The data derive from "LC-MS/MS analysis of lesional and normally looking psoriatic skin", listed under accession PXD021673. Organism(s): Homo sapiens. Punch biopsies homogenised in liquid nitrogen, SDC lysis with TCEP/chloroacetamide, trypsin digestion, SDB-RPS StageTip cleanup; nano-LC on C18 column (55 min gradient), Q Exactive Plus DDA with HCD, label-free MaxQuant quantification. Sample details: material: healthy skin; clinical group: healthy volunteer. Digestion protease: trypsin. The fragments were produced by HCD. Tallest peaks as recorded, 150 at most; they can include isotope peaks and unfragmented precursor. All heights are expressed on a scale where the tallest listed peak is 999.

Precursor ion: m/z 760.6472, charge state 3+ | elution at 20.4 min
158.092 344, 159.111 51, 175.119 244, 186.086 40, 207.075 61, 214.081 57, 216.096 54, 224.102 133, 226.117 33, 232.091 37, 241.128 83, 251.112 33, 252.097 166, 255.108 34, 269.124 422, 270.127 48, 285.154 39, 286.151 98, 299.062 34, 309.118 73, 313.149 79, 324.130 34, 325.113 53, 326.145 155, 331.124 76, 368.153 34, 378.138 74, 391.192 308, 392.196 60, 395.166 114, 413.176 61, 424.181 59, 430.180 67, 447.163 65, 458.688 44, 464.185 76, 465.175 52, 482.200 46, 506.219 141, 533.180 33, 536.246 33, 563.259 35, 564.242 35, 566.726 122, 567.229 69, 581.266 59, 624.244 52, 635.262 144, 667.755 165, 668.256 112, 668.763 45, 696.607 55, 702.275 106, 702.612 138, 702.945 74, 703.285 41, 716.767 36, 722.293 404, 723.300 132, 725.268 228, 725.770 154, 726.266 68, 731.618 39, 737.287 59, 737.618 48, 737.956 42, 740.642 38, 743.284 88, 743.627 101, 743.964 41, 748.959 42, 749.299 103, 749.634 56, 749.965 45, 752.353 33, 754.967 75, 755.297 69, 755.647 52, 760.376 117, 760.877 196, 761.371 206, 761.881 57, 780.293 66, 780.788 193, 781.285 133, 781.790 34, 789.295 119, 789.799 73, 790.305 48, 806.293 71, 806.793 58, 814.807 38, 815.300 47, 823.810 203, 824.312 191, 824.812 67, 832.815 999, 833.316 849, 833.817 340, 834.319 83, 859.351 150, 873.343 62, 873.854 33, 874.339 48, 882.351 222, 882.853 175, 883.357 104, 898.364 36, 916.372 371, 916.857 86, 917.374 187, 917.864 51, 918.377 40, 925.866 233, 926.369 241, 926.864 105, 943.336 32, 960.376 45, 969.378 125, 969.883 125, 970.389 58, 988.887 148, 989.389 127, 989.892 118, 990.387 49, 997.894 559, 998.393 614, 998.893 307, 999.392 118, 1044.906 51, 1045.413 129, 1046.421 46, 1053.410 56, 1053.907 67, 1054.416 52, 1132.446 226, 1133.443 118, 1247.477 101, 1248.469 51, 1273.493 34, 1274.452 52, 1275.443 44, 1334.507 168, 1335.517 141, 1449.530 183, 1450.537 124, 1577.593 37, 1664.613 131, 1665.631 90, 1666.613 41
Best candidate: R[+0.9840]QGSSVSQDSDSEGHSEDSER
Probability correct: 0.99
Other contenders: none
Modifications: citrullination on R1
Monoisotopic mass: 2278.9170 Da
Cleavages seen: 19 of 20
From protein: Filaggrin (FLG, P20930)
Order not fixed by the main ion series: R1-Q2
Fragment matches: 175.119 y1 +R, 391.192 y3 +SE, 506.219 y4 +D, 635.262 y5 +E, 722.293 y6 +S, 859.351 y7 +H, 430.180 y7^2, 916.372 y8 +G, 458.688 y8^2, 1045.413 y9 +E, 1132.446 y10 +S, 566.726 y10^2, 1247.477 y11 +D, 624.244 y11^2, 1334.507 y12 +S, 667.755 y12^2, 1449.530 y13 +D, 725.268 y13^2, 1577.593 y14 +Q, 789.295 y14^2, 1664.613 y15 +S, 832.815 y15^2, 882.351 y16^2 +V, 925.866 y17^2 +S, 969.378 y18^2 +S, 997.894 y19^2 +G, 286.151 b2 +R[+0.9840]Q, 988.887 b19^2, 1053.410 b20^2 +E, 158.092 y1-NH3, 898.364 y8-H2O, 780.293 y14-H2O^2, 780.788 y14-NH3^2, 823.810 y15-H2O^2, 873.343 y16-H2O^2, 916.857 y17-H2O^2, 960.376 y18-H2O^2, 269.124 b2-NH3, 326.145 b3-NH3, 413.176 b4-NH3, 1044.906 b20-NH3^2, 754.967 prec-NH3^3, 186.086 int. QG, 214.081 int. GSS-H2O, 216.096 int. SQ, 232.091 int. GSS, 324.130 int. EGH, 331.124 int. SQD, 270.127 b2-NH3 isotope, 392.196 y3 isotope, 567.229 y10^2 isotope, 668.256 y12^2 isotope, 668.763 y12^2 2nd isotope, 723.300 y6 isotope, 725.770 y13^2 isotope, 726.266 y13^2 2nd isotope, 755.297 prec-NH3^3 isotope, 781.285 y14-NH3^2 isotope, 781.790 y14-NH3^2 2nd isotope, 789.799 y14^2 isotope, 790.305 y14^2 2nd isotope, 824.312 y15-H2O^2 isotope, 824.812 y15-H2O^2 2nd isotope, 833.316 y15^2 isotope, 833.817 y15^2 2nd isotope, 834.319 y15^2 3rd isotope, 882.853 y16^2 isotope, 883.357 y16^2 2nd isotope, 917.374 y8 isotope, 918.377 y8 2nd isotope, 926.369 y17^2 isotope, 926.864 y17^2 2nd isotope, 969.883 y18^2 isotope, 970.389 y18^2 2nd isotope, 989.389 b19^2 isotope, 989.892 b19^2 2nd isotope, 990.387 b19^2 3rd isotope, 998.393 y19^2 isotope, 998.893 y19^2 2nd isotope, 999.392 y19^2 3rd isotope, 1046.421 y9 isotope, 1053.907 b20^2 isotope, 1054.416 b20^2 2nd isotope, 1133.443 y10 isotope, 1335.517 y12 isotope, 1450.537 y13 isotope